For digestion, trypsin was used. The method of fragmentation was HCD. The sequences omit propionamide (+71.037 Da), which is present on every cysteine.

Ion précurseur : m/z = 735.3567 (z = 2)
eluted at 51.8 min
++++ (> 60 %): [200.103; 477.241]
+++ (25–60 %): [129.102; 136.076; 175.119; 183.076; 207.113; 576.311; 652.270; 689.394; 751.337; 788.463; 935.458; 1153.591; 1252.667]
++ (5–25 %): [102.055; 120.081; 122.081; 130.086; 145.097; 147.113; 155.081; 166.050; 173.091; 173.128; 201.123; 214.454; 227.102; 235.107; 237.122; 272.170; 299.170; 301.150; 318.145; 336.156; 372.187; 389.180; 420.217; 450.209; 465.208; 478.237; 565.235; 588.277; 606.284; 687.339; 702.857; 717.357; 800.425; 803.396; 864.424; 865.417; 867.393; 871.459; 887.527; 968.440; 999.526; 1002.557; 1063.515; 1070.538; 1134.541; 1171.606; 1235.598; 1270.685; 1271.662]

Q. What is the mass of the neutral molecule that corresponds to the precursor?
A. By the relation M = (m/z − 1.00728) × 2, M is 1468.699 Da.

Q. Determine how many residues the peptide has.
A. Residues: 13.

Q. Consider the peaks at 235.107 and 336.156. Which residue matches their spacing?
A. A residue mass of 101.048, that of threonine (T), matches the observed gap of 101.049.

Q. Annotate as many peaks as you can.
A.
  136.076 Y immonium
  175.119 y1
  207.113 a2
  235.107 b2
  301.150 internal TAQ
  318.145 b3-H2O
  336.156 b3
  372.187 internal TAQA
  389.180 b4-H2O
  565.235 y4
  588.277 b6-H2O
  606.284 b6
  652.270 y5
  687.339 y6-CH4SO
  751.337 y6
  800.425 b8-H2O
  864.424 y7
  871.459 y8-CH4SO
  935.458 y8
  1063.515 y9
  1134.541 y10
  1171.606 y11-CH4SO
  1235.598 y11

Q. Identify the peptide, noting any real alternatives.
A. AYTAQAIVSM[Oxidation]QDR
P(correct): 99%

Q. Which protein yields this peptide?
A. Uncharacterized protein (PANT1444_LOCUS11001, A0A7S0HQF5, Phaeocystis antarctica), residues 588 to 600.

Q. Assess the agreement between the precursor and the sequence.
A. We calculate m/z 735.3563, so the error is +0.6 ppm.

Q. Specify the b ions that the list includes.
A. b2, b3 and b6.